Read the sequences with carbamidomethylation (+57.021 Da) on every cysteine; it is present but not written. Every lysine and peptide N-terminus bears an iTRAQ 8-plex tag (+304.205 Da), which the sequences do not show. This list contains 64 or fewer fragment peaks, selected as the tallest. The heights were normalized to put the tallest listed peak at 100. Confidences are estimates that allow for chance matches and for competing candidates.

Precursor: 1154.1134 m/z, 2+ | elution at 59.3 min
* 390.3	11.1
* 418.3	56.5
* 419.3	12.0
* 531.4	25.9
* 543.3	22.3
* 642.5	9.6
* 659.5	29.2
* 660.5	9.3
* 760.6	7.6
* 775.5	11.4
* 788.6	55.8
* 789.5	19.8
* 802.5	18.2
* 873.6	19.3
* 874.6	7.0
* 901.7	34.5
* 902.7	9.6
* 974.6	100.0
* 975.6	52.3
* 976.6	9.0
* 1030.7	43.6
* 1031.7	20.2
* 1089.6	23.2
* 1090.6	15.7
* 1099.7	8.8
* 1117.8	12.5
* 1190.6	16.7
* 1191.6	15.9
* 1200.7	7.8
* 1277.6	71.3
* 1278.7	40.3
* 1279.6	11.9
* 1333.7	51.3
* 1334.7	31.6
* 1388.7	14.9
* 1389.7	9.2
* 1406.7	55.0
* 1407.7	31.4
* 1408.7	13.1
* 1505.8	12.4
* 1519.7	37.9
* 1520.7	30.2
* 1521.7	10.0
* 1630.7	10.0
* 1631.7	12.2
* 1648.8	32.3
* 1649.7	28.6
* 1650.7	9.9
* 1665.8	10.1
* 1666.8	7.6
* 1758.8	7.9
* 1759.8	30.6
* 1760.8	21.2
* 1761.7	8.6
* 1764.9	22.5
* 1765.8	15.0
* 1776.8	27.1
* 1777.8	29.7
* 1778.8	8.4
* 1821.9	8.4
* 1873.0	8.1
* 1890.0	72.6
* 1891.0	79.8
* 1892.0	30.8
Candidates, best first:
1. ILQEIESTDTACVGPTLR - 0.99
Modifications: only the fixed ones
Calculated mass: 2306.2095 Da
Precursor error: +1.2 ppm
Share of listed intensity explained: 88%
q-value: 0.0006
From protein: Exocyst complex component 6 (Exoc6, O54923)
Ions assigned:
* 390.3	11.1 <a1>
* 418.3	56.5 <b1>
* 419.3	12.0 <b1 iso1>
* 531.4	25.9 <b2>
* 543.3	22.3 <y5>
* 642.5	9.6 <y6 or b3-NH3>
* 659.5	29.2 <b3>
* 660.5	9.3 <b3 iso1>
* 760.6	7.6 <a4>
* 775.5	11.4 <none>
* 788.6	55.8 <b4>
* 789.5	19.8 <b4 iso1>
* 802.5	18.2 <y7>
* 873.6	19.3 <y8 or a5>
* 874.6	7.0 <none>
* 901.7	34.5 <b5>
* 902.7	9.6 <b5 iso1>
* 974.6	100.0 <y9>
* 975.6	52.3 <y9 iso1>
* 976.6	9.0 <none>
* 1030.7	43.6 <b6>
* 1031.7	20.2 <b6 iso1>
* 1089.6	23.2 <y10>
* 1090.6	15.7 <y10 iso1>
* 1099.7	8.8 <b7-H2O>
* 1117.8	12.5 <b7>
* 1190.6	16.7 <y11>
* 1191.6	15.9 <none>
* 1200.7	7.8 <b8-H2O>
* 1277.6	71.3 <y12>
* 1278.7	40.3 <y12 iso1>
* 1279.6	11.9 <none>
* 1333.7	51.3 <b9>
* 1334.7	31.6 <b9 iso1>
* 1388.7	14.9 <y13-H2O>
* 1389.7	9.2 <none>
* 1406.7	55.0 <y13>
* 1407.7	31.4 <y13 iso1>
* 1408.7	13.1 <none>
* 1505.8	12.4 <b11>
* 1519.7	37.9 <y14>
* 1520.7	30.2 <y14 iso1>
* 1521.7	10.0 <none>
* 1630.7	10.0 <y15-H2O>
* 1631.7	12.2 <y15-NH3>
* 1648.8	32.3 <y15>
* 1649.7	28.6 <y15 iso1>
* 1650.7	9.9 <none>
* 1665.8	10.1 <b12>
* 1666.8	7.6 <b12 iso1>
* 1758.8	7.9 <y16-H2O>
* 1759.8	30.6 <none>
* 1760.8	21.2 <none>
* 1761.7	8.6 <none>
* 1764.9	22.5 <b13>
* 1765.8	15.0 <b13 iso1>
* 1776.8	27.1 <y16>
* 1777.8	29.7 <y16 iso1>
* 1778.8	8.4 <none>
* 1821.9	8.4 <b14>
* 1873.0	8.1 <y17-NH3>
* 1890.0	72.6 <y17>
* 1891.0	79.8 <y17 iso1>
* 1892.0	30.8 <none>

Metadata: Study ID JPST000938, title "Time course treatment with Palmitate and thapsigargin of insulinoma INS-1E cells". Derived from Rattus rattus. Sample details: material: INS-1E insulinoma cells; strain: INS-1E. The peptides result from digestion with trypsin. Recorded with CID fragmentation (instrument: LTQ Orbitrap Velos). MS2 resolution: low (0.5 m/z tolerance).